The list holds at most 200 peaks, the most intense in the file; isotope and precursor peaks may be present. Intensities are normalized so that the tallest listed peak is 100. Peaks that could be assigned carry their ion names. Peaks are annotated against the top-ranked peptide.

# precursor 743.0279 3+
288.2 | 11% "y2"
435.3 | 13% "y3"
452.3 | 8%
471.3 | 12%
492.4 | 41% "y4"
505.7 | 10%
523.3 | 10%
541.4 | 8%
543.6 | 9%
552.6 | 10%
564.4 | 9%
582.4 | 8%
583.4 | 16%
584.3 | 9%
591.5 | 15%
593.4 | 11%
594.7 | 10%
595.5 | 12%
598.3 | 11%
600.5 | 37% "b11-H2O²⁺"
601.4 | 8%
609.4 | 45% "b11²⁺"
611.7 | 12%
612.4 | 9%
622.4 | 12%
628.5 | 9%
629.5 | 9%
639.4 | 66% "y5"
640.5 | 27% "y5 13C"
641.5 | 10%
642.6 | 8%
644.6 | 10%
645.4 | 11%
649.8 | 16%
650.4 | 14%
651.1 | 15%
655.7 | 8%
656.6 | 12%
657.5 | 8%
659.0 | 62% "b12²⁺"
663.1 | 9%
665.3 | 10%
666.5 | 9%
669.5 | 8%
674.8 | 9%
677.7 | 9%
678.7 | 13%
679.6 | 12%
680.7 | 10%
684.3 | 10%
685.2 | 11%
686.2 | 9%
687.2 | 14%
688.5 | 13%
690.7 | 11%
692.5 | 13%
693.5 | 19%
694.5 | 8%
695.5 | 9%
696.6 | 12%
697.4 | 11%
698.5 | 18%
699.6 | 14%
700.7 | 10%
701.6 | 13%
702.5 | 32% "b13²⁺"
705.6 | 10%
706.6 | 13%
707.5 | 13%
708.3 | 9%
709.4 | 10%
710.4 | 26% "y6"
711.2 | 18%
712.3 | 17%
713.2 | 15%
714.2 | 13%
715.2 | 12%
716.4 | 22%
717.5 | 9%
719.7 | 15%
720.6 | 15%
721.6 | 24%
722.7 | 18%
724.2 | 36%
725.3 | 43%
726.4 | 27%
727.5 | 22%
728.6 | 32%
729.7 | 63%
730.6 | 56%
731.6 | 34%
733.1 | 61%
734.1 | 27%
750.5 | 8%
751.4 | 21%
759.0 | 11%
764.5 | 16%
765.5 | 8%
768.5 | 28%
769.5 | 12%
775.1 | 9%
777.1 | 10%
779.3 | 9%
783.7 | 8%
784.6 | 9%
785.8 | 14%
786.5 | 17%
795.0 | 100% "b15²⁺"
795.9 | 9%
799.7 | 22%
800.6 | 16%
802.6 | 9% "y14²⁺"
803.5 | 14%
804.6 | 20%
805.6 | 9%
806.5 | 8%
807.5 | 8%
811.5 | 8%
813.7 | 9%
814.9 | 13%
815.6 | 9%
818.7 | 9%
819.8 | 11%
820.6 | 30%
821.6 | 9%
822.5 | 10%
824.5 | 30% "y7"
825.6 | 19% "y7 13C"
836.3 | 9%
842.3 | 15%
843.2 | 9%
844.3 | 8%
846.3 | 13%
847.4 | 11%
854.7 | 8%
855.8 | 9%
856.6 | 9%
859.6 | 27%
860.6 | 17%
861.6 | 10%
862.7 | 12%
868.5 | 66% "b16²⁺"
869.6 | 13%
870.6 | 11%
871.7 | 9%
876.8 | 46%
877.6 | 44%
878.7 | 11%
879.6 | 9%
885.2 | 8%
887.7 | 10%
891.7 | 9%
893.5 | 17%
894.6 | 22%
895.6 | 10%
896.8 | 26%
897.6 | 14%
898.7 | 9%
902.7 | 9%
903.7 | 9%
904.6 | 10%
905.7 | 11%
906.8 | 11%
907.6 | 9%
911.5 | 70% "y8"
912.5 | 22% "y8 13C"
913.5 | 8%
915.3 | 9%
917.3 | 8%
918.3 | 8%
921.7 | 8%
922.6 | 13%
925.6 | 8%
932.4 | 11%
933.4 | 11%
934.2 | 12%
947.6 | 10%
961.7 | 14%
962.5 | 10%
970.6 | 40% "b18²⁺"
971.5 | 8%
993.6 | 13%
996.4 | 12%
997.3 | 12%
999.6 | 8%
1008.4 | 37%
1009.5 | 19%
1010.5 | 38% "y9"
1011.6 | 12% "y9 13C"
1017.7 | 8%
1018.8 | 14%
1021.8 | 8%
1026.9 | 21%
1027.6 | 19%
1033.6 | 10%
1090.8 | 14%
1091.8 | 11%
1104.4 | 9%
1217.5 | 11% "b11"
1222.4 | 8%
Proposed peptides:
  STLGHQYDN[Deamidated]SLVSNAFGFLR: 60%
  STLGHQ[Deamidated]YDNSLVSNAFGFLR: 30%
Positional isomers that this scan does not fully resolve.

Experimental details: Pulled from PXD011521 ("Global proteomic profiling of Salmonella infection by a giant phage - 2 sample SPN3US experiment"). Protein cleavage by trypsin. Data acquired on LTQ Orbitrap Velos. Low-resolution MS/MS; allow 0.5 m/z on fragment masses.